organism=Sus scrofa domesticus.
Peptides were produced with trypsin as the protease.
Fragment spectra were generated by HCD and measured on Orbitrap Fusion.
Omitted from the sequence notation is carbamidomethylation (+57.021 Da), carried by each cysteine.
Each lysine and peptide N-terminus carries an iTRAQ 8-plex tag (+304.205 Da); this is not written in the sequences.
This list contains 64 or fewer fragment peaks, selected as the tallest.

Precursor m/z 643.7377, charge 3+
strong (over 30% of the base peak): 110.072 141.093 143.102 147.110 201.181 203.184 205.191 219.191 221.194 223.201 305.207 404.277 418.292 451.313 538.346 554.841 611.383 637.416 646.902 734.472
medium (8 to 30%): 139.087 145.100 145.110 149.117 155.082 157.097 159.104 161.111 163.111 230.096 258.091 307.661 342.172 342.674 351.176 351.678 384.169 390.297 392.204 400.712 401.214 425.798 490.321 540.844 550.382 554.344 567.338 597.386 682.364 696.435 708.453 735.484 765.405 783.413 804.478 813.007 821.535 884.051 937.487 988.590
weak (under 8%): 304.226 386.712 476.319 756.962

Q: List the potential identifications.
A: LKEELAVSK
P(correct): 0.99

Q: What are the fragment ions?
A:
  451.313 y1 +K
  538.346 y2 +S
  637.416 y3 +V
  708.453 y4 +A
  821.535 y5 +L
  418.292 b1 +L
  425.798 b2^2+ +K
  490.321 b3^2+ +E
  554.841 b4^2+ +E
  611.383 b5^2+ +L
  646.902 b6^2+ +A
  696.435 b7^2+ +V
  390.297 a1